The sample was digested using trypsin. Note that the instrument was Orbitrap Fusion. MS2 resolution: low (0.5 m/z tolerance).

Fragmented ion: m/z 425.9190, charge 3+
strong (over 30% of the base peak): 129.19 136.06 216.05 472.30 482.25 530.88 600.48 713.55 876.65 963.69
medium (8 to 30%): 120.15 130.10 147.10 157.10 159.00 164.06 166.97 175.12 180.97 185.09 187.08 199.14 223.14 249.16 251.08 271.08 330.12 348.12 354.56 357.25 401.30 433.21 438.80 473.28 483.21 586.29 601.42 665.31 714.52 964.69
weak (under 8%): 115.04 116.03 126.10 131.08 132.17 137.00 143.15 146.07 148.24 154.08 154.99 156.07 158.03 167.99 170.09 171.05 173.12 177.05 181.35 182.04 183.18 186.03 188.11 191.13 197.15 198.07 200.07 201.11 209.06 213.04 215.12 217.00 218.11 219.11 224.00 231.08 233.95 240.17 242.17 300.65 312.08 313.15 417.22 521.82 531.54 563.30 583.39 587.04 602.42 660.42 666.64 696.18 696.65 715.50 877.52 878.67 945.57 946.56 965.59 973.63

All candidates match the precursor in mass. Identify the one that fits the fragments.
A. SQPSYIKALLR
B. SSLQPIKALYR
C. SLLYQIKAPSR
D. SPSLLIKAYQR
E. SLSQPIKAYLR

Which one? A, SQPSYIKALLR.

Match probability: 99%
Assigned peaks: 600.48 y5, 530.88 y9^2, 472.30 y4, 713.55 y6, 963.69 y8, 216.05 b2, 482.25 y8^2, 876.65 y7, 136.06 Imm-Y, 175.12 y1, 157.10 y1-H2O or b3^2, 473.28 y4 M+1, 964.69 y8 M+1, 601.42 y5 M+1, 714.52 y6 M+1, 401.30 y3, 199.14 b2-NH3, 357.25 y6^2, 354.56 y9^3, 877.52 y7 M+1, 563.30 b5, 198.07 b2-H2O